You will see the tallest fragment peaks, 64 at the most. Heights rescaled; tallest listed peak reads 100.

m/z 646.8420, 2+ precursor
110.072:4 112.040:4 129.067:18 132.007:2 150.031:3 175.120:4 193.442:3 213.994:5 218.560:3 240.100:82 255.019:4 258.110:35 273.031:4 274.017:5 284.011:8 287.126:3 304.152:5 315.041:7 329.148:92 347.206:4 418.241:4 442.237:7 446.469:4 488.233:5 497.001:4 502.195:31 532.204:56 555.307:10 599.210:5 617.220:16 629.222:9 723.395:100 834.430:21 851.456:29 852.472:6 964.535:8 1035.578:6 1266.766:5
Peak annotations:
Imm-H 110.072
y1 175.120
b2-H2O 240.100
b2 258.110
b3 329.148
y3 347.206
y4 418.241
b4 442.237
y5 555.307
y7 723.395
y8-NH3 834.430
y8 851.456
y9 964.535
y10 1035.578
Best hit: [+42.0106]-SQAIQPAHATAR
Certainty: confident, 99%
Molecular formula: C54H89N19O18; Theoretical neutral mass: 1291.6633 Da; Error: +4.8 ppm; Source protein: Acetyl-coenzyme A thioesterase (ACOT12, Q8WYK0); Protein positions: 12-23; Organism: Homo sapiens

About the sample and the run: Sample source (organism): Homo sapiens. Fragmentation: HCD.